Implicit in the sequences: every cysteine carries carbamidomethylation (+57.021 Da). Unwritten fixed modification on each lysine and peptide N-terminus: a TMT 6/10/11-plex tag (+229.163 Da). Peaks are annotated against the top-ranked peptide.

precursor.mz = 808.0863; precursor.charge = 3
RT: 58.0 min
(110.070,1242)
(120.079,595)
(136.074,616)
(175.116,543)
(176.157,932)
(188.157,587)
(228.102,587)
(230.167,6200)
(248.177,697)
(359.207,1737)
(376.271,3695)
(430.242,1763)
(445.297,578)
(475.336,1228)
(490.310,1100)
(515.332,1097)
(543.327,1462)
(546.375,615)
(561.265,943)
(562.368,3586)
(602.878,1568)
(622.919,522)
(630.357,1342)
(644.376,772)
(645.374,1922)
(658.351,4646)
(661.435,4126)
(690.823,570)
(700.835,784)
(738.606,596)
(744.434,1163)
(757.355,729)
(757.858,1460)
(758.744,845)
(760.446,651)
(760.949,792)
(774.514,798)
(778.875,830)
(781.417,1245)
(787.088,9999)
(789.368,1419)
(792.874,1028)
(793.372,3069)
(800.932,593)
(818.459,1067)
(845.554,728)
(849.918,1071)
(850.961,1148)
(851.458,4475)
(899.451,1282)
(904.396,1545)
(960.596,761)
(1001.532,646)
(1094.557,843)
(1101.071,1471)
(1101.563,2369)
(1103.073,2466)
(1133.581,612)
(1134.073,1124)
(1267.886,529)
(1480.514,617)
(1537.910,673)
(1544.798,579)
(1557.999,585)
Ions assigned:
- 376.271: y1 +K
- 475.336: y2 +V
- 562.368: y3 +S
- 661.435: y4 +V
- 774.514: y5 +I
- 845.554: y6 +A
- 359.207: b1 +E
- 430.242: b2 +A
- 543.327: b3 +I
- 658.351: b4 +D
- 515.332: a3
- 630.357: a4
- 230.167: tag ion
Top hit: EAIDMRENM(ox)QNAIVSVK (prob. 0.65) / EAIDM(ox)RENMQNAIVSVK (prob. 0.35)
These differ only in where the modification sits.
Observed mass: 2421.237 Da

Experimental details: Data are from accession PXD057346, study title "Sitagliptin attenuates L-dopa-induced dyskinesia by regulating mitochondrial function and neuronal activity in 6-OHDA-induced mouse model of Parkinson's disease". Species of origin: Mus musculus. Striatal proteins digested on S-Trap with trypsin/LysC, TMT 11-plex labelled, pooled, high-pH reversed-phase fractionated into 24 fractions; nanoLC on C18 with Orbitrap Exploris 240 plus FAIMS Pro (CV -45/-60), HCD MS/MS. Conditions of this sample: run type: fraction series; material: striatum; mixed conditions: vehicle + L-dopa and sitagliptin + L-dopa; fraction: fraction 01. The protease used was trypsin. For these measurements the instrument was Orbitrap Exploris 240 and fragmentation was done by HCD.